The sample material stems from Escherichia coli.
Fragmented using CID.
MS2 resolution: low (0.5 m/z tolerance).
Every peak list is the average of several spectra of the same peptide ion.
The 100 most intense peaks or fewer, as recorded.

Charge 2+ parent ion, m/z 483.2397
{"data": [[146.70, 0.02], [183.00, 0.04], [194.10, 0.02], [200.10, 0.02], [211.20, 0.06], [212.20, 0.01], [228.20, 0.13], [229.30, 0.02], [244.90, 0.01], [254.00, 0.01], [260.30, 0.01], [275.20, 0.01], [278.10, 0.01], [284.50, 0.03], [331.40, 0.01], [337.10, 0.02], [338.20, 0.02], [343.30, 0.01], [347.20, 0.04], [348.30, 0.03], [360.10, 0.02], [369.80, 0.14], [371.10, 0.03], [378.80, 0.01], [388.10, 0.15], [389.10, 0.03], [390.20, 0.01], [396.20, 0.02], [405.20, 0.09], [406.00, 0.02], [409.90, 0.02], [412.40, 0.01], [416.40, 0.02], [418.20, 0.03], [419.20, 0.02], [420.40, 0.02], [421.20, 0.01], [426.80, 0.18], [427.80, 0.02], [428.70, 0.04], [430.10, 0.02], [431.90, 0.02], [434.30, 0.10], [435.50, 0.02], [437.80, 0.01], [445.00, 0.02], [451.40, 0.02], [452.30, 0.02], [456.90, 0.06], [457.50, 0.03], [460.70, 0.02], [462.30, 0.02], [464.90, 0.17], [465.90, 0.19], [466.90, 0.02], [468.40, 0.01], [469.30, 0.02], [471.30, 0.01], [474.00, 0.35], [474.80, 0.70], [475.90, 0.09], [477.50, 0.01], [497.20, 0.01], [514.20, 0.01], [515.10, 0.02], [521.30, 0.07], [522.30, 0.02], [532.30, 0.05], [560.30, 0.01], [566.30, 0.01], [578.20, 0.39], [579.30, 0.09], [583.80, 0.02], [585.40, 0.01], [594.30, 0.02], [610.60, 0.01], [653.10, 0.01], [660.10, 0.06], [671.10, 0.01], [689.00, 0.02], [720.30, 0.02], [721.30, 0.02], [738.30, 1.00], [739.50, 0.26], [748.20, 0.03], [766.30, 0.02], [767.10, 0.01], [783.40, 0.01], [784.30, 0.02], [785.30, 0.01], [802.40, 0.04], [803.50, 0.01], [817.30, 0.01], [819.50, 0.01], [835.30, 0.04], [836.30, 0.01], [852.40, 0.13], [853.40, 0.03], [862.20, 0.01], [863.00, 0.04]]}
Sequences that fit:
  LNC(cam)GSSSLK - 95%
Modifications: carbamidomethylation on C3 | Order not fixed by the main ion series: S7-K9
Peak assignments: 211.20 b2-NH3, 228.20 b2, 347.20 y3, 360.10 a3, 369.80 y7++, 371.10 b3-NH3, 388.10 b3, 389.10 b3 isotope, 426.80 y8++, 434.30 y4, 474.00 p-H2O++, 521.30 y5, 522.30 y5 isotope, 532.30 b5, 578.20 y6, 579.30 y6 isotope, 738.30 y7, 802.40 b8-NH3, 803.50 b8-NH3 isotope, 835.30 y8-NH3, 836.30 y8-NH3 isotope, 852.40 y8, 853.40 y8 isotope